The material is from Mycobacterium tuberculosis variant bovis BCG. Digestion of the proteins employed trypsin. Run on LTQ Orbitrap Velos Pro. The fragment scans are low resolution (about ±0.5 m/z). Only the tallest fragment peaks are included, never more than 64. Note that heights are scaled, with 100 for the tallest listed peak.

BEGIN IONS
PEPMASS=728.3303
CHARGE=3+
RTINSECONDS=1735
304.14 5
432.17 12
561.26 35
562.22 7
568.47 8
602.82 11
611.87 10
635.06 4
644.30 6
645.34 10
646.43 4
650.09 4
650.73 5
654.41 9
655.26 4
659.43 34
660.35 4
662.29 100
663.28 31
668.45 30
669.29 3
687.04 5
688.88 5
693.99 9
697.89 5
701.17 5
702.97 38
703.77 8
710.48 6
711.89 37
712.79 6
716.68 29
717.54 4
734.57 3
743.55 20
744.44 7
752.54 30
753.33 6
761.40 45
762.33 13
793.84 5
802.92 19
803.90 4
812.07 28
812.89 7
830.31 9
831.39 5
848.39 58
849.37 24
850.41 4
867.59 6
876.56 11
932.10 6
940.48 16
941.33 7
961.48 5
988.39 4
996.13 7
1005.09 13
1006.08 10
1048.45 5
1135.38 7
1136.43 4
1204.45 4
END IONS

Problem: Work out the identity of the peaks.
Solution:
304.14,y2
432.17,y3
561.26,y4
562.22,y4 13C
568.47,b9^2+
602.82,b10-H2O^2+
611.87,b10^2+
645.34,y5-NH3
646.43,y5-NH3 13C
659.43,b11-H2O^2+
662.29,y5 or b5
668.45,b11^2+
702.97,b12-H2O^2+
711.89,b12^2+
752.54,b13-H2O^2+ or y13-H2O^2+
802.92,b14-H2O^2+
812.07,b14^2+
830.31,y7-H2O
848.39,y7
849.37,y7 13C
876.56,b15^2+
940.48,b16^2+
961.48,y8
988.39,b8-H2O
1005.09,b17^2+
1048.45,y9
1135.38,b9
1136.43,b9 13C
1204.45,b10-H2O

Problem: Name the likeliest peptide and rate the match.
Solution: YVHDM(+15.99)ASWESLSVTEQER, probability 95%

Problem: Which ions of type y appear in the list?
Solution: y2, y3, y4, y7, y8 and y9.

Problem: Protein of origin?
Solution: Dye-decolorizing peroxidase (dyp, I6Y4U9), residues 183 to 200.